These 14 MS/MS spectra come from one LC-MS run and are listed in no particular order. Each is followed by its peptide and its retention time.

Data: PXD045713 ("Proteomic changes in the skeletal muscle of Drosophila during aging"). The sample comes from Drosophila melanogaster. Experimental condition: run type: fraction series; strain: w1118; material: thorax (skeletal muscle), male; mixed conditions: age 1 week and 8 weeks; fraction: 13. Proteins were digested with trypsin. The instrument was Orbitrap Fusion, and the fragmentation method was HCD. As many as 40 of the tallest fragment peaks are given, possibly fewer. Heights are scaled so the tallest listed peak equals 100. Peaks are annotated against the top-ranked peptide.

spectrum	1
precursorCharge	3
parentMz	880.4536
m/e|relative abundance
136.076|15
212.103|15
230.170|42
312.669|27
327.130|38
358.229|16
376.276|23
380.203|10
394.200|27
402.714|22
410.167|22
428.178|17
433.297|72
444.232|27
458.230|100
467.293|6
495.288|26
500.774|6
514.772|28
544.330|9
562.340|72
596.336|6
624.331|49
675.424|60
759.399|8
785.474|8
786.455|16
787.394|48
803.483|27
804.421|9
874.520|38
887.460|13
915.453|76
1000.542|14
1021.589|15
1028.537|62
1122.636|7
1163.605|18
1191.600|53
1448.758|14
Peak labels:
- y1, 376.276
- y2, 433.297
- y3, 562.340
- y4, 675.424
- y5, 803.483
- y6, 874.520
- y7, 1021.589
- y8, 1122.636
- y11, 1448.758
- b1, 358.229
- b2, 495.288
- b3, 624.331
- b3 2+, 312.669
- b4, 787.394
- b4 2+, 394.200
- b5, 915.453
- b5 2+, 458.230
- b6, 1028.537
- b6 2+, 514.772
- b7, 1191.600
- y3-H2O, 544.330
- y5-H2O, 785.474
- y5-NH3, 786.455
- a2, 467.293
- a3, 596.336
- a4, 759.399
- a5, 887.460
- a6, 1000.542
- a7, 1163.605
- int. PN, 212.103
- int. PND, 327.130
- int. PNDT, 428.178
- imm. Y, 136.076
- tag ion, 230.170
Putative peptide: (tmt)-QHEYQLYPNDTFAQLEGK(tmt) (0.99)
RT: 77.3 min

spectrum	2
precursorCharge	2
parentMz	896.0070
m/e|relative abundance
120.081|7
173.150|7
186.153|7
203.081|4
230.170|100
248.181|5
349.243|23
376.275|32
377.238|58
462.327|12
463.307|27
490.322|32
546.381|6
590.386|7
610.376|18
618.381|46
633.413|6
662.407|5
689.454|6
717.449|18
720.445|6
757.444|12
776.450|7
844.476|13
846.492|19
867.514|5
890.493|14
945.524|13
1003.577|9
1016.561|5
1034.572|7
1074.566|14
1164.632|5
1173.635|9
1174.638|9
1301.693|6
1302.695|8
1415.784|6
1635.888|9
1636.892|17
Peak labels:
- y1, 376.275
- y2, 463.307
- y3, 610.376
- y4, 757.444
- y5, 844.476
- y6, 945.524
- y7, 1074.566
- y8, 1173.635
- y9, 1301.693
- b1, 377.238
- b2, 490.322
- b3, 618.381
- b4, 717.449
- b5, 846.492
- b7, 1034.572
- b7-H2O, 1016.561
- a1, 349.243
- a2, 462.327
- a3, 590.386
- a4, 689.454
- imm. F, 120.081
- tag ion, 230.170
- y8 13C, 1174.638
- y9 13C, 1302.695
Putative peptide: (tmt)-FIQVETSFFSK(tmt) (0.99)
RT: 117.7 min

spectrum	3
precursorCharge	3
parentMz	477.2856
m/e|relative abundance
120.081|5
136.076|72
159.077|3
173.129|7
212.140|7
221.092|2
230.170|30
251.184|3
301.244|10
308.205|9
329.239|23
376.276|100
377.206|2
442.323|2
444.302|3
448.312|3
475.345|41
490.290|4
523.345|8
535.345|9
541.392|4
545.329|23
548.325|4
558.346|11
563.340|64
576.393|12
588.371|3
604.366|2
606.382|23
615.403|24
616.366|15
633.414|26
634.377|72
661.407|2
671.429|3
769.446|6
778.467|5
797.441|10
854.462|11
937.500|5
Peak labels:
- y1, 376.276
- y2, 475.345
- y3, 576.393
- y4, 633.414
- b1, 329.239
- b3, 563.340
- b4, 634.377
- b5, 797.441
- b6, 854.462
- y4-H2O, 615.403
- y4-H2O 2+, 308.205
- y5-H2O, 778.467
- b3-H2O, 545.329
- b4-H2O, 616.366
- b7-H2O, 937.500
- a1, 301.244
- a2, 448.312
- a3, 535.345
- a4, 606.382
- a5, 769.446
- int. SA, 159.077
- int. YG, 221.092
- imm. F, 120.081
- imm. Y, 136.076
- tag ion, 230.170
Putative peptide: (tmt)-VFSAYGTVK(tmt) (0.99)
RT: 66.4 min

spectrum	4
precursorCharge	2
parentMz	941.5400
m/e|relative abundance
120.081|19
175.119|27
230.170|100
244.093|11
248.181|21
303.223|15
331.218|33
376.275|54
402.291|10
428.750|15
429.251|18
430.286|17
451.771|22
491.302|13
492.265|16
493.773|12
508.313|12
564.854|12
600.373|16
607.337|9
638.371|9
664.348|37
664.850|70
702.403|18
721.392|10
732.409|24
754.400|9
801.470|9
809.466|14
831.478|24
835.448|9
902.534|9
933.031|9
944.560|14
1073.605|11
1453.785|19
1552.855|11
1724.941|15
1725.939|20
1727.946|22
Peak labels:
- y1, 175.119
- y6, 809.466
- b1, 331.218
- b2, 430.286
- b5, 732.409
- b6, 831.478
- b7, 944.560
- b8, 1073.605
- a1, 303.223
- a2, 402.291
- imm. F, 120.081
- tag ion, 230.170
Putative peptide: (tmt)-TVSSQVIEQLFFVR (0.99)
RT: 133.8 min

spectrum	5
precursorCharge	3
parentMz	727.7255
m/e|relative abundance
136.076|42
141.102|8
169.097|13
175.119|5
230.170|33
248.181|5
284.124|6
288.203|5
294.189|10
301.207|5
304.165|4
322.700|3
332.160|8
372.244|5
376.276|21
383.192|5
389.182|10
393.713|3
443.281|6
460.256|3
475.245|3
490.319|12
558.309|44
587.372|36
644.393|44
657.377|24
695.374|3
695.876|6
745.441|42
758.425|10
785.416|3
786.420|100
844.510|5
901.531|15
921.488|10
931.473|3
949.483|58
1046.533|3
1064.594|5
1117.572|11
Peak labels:
- y1, 376.276
- y2, 490.319
- y3, 587.372
- y3 2+, 294.189
- y4, 644.393
- y4 2+, 322.700
- y5, 745.441
- y6, 844.510
- y7, 901.531
- y8, 1064.594
- b1, 301.207
- b2, 372.244
- b3, 443.281
- b4, 558.309
- b5, 657.377
- b6, 786.420
- b7, 949.483
- b8, 1046.533
- b9, 1117.572
- b7-H2O, 931.473
- a6, 758.425
- a7, 921.488
- int. PA-CO, 141.102
- int. PA, 169.097
- int. YPA, 332.160
- int. PAYG, 389.182
- imm. Y, 136.076
- tag ion, 230.170
Putative peptide: (tmt)-AAADVEYPAYGVTGPNK(tmt) (0.99)
RT: 62.3 min

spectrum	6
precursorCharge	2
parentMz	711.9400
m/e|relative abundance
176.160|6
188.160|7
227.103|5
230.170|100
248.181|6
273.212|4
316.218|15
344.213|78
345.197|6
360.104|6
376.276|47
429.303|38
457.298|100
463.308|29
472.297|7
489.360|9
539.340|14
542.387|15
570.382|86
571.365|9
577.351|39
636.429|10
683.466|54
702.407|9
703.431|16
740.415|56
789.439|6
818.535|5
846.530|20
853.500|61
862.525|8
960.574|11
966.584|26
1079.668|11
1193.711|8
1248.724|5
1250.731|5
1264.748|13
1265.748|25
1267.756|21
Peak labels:
- y1, 376.276
- y2, 463.308
- y3, 577.351
- y4, 740.415
- y5, 853.500
- y6, 966.584
- y7, 1079.668
- b1, 344.213
- b2, 457.298
- b3, 570.382
- b4, 683.466
- b5, 846.530
- b6, 960.574
- a1, 316.218
- a2, 429.303
- a3, 542.387
- a5, 818.535
- p-NH3 2+, 703.431
- tag ion, 230.170
Putative peptide: (tmt)-NLILYNSK(tmt) (0.99)
RT: 66.4 min

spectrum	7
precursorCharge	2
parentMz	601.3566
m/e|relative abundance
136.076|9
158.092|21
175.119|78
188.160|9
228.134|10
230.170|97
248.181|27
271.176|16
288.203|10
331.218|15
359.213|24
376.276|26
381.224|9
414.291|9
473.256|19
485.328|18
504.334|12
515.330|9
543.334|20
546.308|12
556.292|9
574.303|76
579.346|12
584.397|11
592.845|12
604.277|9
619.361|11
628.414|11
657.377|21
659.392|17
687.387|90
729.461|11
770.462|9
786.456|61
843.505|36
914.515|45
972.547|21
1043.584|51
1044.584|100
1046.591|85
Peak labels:
- y1, 175.119
- y2, 288.203
- y4, 515.330
- y5, 628.414
- y6, 729.461
- y7, 843.505
- b1, 359.213
- b2, 473.256
- b3, 574.303
- b4, 687.387
- b5, 786.456
- b6, 914.515
- y1-NH3, 158.092
- y2-NH3, 271.176
- b3-H2O, 556.292
- a1, 331.218
- a3, 546.308
- a4, 659.392
- p-NH3 2+, 592.845
- int. VQ, 228.134
- tag ion, 230.170
Putative peptide: (tmt)-ENTIVQLR (0.99)
RT: 44.4 min

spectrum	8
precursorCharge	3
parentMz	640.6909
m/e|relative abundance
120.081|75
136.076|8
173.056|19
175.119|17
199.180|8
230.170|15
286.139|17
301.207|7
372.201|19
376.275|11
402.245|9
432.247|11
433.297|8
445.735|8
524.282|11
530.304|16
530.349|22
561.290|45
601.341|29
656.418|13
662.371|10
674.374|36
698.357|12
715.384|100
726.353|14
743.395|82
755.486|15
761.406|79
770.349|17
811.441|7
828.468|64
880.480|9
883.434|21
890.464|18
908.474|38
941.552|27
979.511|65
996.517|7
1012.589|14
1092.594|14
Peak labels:
- y1, 175.119
- y3, 402.245
- y4, 530.304
- y5, 601.341
- y6, 715.384
- y7, 828.468
- y8, 941.552
- y9, 1012.589
- b1, 301.207
- b2, 432.247
- b3, 561.290
- b4, 674.374
- b5, 761.406
- b6, 908.474
- b7, 979.511
- b8, 1092.594
- y6-NH3, 698.357
- y7-NH3, 811.441
- b5-H2O, 743.395
- b6-H2O, 890.464
- a6, 880.480
- imm. F, 120.081
- tag ion, 230.170
Putative peptide: (tmt)-AMELSFALINAQNIR (0.99)
RT: 119.5 min

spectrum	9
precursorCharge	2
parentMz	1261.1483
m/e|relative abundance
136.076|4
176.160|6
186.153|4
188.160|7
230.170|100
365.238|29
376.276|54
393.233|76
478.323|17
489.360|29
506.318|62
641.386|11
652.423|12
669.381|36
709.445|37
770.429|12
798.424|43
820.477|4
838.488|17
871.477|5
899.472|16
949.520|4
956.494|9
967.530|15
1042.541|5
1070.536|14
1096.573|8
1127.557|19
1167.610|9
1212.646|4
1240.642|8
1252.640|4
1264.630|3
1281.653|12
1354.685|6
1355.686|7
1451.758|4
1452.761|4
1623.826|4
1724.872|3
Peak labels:
- y1, 376.276
- y2, 489.360
- y3, 652.423
- y4, 709.445
- y5, 838.488
- y6, 967.530
- y7, 1096.573
- y8, 1167.610
- y9, 1281.653
- y11, 1451.758
- b1, 393.233
- b2, 506.318
- b3, 669.381
- b4, 798.424
- b5, 899.472
- b6, 956.494
- b7, 1070.536
- b8, 1127.557
- b9, 1240.642
- b10, 1354.685
- y5-H2O, 820.477
- y6-H2O, 949.520
- y9-NH3, 1264.630
- a1, 365.238
- a2, 478.323
- a3, 641.386
- a4, 770.429
- a5, 871.477
- a7, 1042.541
- a9, 1212.646
- p-NH3 2+, 1252.640
- imm. Y, 136.076
- tag ion, 230.170
- b10 13C, 1355.686
- y11 13C, 1452.761
Putative peptide: (tmt)-YLYETGNGINAEEEGYLK(tmt) (0.99)
RT: 81.6 min

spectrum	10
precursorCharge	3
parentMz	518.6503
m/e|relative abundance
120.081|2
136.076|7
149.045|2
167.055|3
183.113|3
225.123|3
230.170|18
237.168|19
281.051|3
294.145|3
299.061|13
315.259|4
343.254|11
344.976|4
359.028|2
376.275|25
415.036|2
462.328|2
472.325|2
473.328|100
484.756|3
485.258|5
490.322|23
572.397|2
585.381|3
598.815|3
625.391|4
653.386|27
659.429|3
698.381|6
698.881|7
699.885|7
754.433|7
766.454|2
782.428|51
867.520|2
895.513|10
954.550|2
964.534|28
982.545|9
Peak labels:
- y1, 376.275
- y2, 473.328
- y2 2+, 237.168
- y3, 572.397
- y4, 659.429
- b1, 343.254
- b2, 490.322
- b3, 653.386
- b4, 782.428
- b5, 895.513
- b6, 982.545
- b6-H2O, 964.534
- a1, 315.259
- a2, 462.328
- a3, 625.391
- a4, 754.433
- a5, 867.520
- a6, 954.550
- imm. F, 120.081
- imm. Y, 136.076
- tag ion, 230.170
Putative peptide: (tmt)-LFYELSVPK(tmt) (0.99)
RT: 110.2 min

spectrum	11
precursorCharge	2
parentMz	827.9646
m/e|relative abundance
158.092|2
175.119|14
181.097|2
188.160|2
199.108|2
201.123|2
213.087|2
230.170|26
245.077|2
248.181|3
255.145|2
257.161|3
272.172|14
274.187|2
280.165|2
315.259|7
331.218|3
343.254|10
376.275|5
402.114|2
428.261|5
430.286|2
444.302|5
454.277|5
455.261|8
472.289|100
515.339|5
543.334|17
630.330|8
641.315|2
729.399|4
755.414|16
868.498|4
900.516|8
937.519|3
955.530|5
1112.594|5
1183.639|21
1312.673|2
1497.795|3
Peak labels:
- y1, 175.119
- y2, 274.187
- y8, 900.516
- y10, 1112.594
- y12, 1312.673
- b1, 343.254
- b3, 543.334
- b5, 755.414
- b6, 868.498
- b7, 955.530
- b9, 1183.639
- y1-NH3, 158.092
- y2-NH3, 257.161
- y4-H2O, 454.277
- y4-NH3, 455.261
- b7-H2O, 937.519
- a1, 315.259
- a2, 444.302
- a3, 515.339
- int. PT-H2O, 181.097
- int. PT, 199.108
- int. LS, 201.123
- int. PD, 213.087
- int. PDLSID, 641.315
- tag ion, 230.170
Putative peptide: (tmt)-LEAPDLSIDPTVR (0.99)
RT: 85.9 min

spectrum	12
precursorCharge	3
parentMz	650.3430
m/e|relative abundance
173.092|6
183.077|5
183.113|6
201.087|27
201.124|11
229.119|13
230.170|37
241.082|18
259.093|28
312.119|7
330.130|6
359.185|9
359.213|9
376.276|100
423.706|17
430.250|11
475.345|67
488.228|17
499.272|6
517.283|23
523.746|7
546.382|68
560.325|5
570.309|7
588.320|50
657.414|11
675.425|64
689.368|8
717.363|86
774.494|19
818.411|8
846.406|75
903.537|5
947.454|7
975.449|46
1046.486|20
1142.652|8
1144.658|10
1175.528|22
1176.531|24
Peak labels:
- y1, 376.276
- y2, 475.345
- y3, 546.382
- y4, 675.425
- y5, 774.494
- y6, 903.537
- b1, 359.213
- b2, 430.250
- b3, 517.283
- b4, 588.320
- b5, 717.363
- b6, 846.406
- b7, 975.449
- b8, 1046.486
- b9, 1175.528
- y4-H2O, 657.414
- b3-H2O, 499.272
- b4-H2O, 570.309
- a4, 560.325
- a5, 689.368
- a6, 818.411
- a7, 947.454
- int. AE-CO, 173.092
- int. AE-H2O, 183.077
- int. AE, 201.087
- int. EV-CO, 201.124
- int. EV, 229.119
- int. EE-H2O, 241.082
- int. EE, 259.093
- int. AEE-H2O, 312.119
- int. AEE, 330.130
- tag ion, 230.170
- b9 13C, 1176.531
Putative peptide: (tmt)-EASAEEEAEVEAVK(tmt) (0.99)
RT: 46.2 min

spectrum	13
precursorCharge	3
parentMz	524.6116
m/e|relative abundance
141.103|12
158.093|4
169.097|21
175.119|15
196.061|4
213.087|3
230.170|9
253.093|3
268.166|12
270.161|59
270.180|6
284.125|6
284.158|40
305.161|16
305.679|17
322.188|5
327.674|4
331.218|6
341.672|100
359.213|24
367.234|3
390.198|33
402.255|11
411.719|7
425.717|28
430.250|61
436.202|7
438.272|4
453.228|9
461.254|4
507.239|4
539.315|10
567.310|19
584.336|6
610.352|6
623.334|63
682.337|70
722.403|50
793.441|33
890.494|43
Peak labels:
- y1, 175.119
- y2, 322.188
- y3, 453.228
- y5, 623.334
- y6, 722.403
- y7, 793.441
- y8, 890.494
- b1, 359.213
- b2, 430.250
- b3, 567.310
- b3 2+, 284.158
- b4, 682.337
- b4 2+, 341.672
- b5 2+, 390.198
- b6 2+, 425.717
- y1-NH3, 158.093
- y2-NH3, 305.161
- y3-NH3, 436.202
- y4-NH3, 507.239
- a1, 331.218
- a2, 402.255
- a3, 539.315
- int. PA-CO, 141.103
- int. PA, 169.097
- int. DP, 213.087
- int. HD, 253.093
- int. PAV, 268.166
- int. AVV, 270.180
- int. DPA, 284.125
- int. PAVV, 367.234
- int. PAVVA, 438.272
- tag ion, 230.170
Putative peptide: (tmt)-EAHDPAVVAMFR (0.99)
RT: 56.8 min

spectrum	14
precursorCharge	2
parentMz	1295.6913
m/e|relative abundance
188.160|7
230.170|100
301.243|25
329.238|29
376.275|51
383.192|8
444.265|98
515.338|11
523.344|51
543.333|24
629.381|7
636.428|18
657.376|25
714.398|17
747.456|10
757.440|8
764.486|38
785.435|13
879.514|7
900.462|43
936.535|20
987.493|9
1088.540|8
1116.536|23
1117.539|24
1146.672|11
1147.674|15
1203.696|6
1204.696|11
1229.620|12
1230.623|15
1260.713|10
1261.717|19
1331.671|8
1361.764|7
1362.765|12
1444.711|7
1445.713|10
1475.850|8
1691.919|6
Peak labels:
- y1, 376.275
- y2, 523.344
- y3, 636.428
- y4, 764.486
- y5, 879.514
- y6, 936.535
- y8, 1146.672
- y9, 1203.696
- y10, 1260.713
- y11, 1361.764
- b1, 329.238
- b2, 444.265
- b3, 543.333
- b4, 657.376
- b5, 714.398
- b6, 785.435
- b7, 900.462
- b8, 987.493
- b9, 1116.536
- b10, 1229.620
- b13, 1444.711
- y4-NH3, 747.456
- a1, 301.243
- a3, 515.338
- a4, 629.381
- a6, 757.440
- a9, 1088.540
- int. PLGD, 383.192
- tag ion, 230.170
- b9 13C, 1117.539
- y8 13C, 1147.674
- b10 13C, 1230.623
- b13 13C, 1445.713
Putative peptide: (tmt)-VDVNGADSELTGGPLGDQIFK(tmt) (0.99)
RT: 105.5 min